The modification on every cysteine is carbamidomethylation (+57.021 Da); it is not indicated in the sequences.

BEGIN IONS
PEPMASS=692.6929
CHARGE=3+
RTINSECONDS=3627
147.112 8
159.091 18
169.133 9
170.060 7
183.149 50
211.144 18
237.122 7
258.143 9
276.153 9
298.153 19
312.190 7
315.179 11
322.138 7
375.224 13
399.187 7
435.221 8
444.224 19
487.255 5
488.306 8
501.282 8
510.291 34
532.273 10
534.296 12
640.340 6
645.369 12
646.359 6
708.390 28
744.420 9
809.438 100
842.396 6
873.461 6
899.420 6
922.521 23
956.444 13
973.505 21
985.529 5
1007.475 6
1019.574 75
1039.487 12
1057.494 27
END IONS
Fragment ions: 147.112 -> y1 | 159.091 -> W immonium | 183.149 -> PI-28 internal | 211.144 -> PI internal | 258.143 -> y2-18 | 276.153 -> y2 | 298.153 -> b2-17 | 312.190 -> TPI internal | 315.179 -> b2 | 322.138 -> TGY internal | 375.224 -> y3 | 399.187 -> PVSD internal | 435.221 -> ITGY internal | 444.224 -> b3 | 488.306 -> y4 | 501.282 -> y9-18^2+ | 510.291 -> y9^2+ | 532.273 -> PITGY internal | 640.340 -> b5 | 708.390 -> y6 | 809.438 -> y7 | 842.396 -> b7 | 899.420 -> b8 | 922.521 -> y8 | 956.444 -> b9 | 1019.574 -> y9 | 1039.487 -> b10-18 | 1057.494 -> b10
Peptide: WKEPVSDGGTPITGYIVEK [0.99]
Mods: none
Formula: C95H146N22O30
Matched intensity: 84%
Bond coverage: 14 of 18
Observed mass: 2075.057 Da

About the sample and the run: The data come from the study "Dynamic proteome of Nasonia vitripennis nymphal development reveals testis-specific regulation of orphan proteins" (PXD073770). Biological source: Nasonia vitripennis. Proteins were proteolysed with trypsin. The data come from Q Exactive HF.